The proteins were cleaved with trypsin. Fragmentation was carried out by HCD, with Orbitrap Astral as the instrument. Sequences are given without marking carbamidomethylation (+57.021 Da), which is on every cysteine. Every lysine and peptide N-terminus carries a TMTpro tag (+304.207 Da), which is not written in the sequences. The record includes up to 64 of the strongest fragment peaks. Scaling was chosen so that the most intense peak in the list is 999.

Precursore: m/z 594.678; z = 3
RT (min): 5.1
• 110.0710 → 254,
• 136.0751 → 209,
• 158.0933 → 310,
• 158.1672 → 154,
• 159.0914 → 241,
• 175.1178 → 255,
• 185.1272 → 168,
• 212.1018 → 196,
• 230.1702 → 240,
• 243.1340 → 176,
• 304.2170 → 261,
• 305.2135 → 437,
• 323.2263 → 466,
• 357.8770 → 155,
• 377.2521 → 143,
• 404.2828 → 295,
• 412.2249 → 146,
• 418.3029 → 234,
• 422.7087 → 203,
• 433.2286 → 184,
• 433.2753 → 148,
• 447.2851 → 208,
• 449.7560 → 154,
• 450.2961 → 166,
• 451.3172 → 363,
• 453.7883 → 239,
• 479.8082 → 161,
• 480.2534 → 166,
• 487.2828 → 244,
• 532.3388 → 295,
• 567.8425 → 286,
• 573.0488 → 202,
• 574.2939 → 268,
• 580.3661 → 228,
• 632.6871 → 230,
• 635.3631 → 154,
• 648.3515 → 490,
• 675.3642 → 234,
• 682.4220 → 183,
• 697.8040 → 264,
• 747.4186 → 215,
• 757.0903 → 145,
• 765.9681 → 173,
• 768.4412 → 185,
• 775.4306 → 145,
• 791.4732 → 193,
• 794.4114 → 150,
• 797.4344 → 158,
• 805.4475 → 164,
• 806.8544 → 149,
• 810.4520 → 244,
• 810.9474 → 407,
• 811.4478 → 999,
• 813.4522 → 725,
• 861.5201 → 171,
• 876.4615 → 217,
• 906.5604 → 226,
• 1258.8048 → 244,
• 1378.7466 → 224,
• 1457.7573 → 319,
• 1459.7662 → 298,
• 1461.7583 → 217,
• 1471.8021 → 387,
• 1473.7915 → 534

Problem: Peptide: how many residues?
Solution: Length: 10 residues.

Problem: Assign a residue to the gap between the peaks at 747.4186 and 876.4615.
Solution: Peak-to-peak difference 129.0429; matches glutamate (E), residue mass 129.0426.

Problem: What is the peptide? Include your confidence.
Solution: VEDVEALDRK (very high, 99%)

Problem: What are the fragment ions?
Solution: 648.3515 -> b3+ | 305.2135 -> cleaved tag | 451.3172 -> y1+ | 404.2828 -> b1+ | 567.8425 -> y7++ | 304.2170 -> y2++ | 453.7883 -> y5++ | 906.5604 -> y5+ | 1378.7466 -> y9+ | 876.4615 -> b5+ | 747.4186 -> b4+

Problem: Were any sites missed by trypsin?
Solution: Yes: after R9 (1 in all).

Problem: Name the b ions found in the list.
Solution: b1, b3, b4 and b5.

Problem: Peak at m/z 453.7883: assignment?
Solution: Identity of m/z 453.7883: y5++ - the last 5 residues (ALDRK), charge 2+.

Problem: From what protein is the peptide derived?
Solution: Glycogen phosphorylase, brain form (PYGB, P11216), residues 716 to 725.